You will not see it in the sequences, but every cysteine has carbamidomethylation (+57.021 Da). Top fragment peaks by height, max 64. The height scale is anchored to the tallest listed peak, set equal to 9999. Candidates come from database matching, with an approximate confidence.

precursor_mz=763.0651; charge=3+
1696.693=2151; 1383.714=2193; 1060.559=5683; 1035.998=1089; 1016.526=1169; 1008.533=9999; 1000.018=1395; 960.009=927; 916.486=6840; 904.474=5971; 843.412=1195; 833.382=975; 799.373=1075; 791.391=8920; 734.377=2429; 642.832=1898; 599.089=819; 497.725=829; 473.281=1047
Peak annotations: 642.83 b12++, 734.38 y7, 791.39 y8, 904.47 y9, 916.49 y17++, 960.01 y18++, 1000.02 y19-NH3++, 1008.53 y19++, 1060.56 y11, 1383.71 b13
First choice: GVDPSPYRQNLGVIGGQDVTSK (highly likely, 90%)
Modified residues: none
Elemental formula: C98H159N29O34
Explained intensity: 82%
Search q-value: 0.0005
Stretches of unproven order: G1-D3, P6-L11, G16-K22

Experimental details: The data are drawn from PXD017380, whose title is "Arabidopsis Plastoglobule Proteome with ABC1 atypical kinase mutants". The biological source of the sample is Arabidopsis thaliana. Recorded for this sample: strain: Col-0; time: 2.5 weeks growth; medium: soil, 16 hour photoperiod. Protease: trypsin. Tandem mass spectra were obtained on Q Exactive.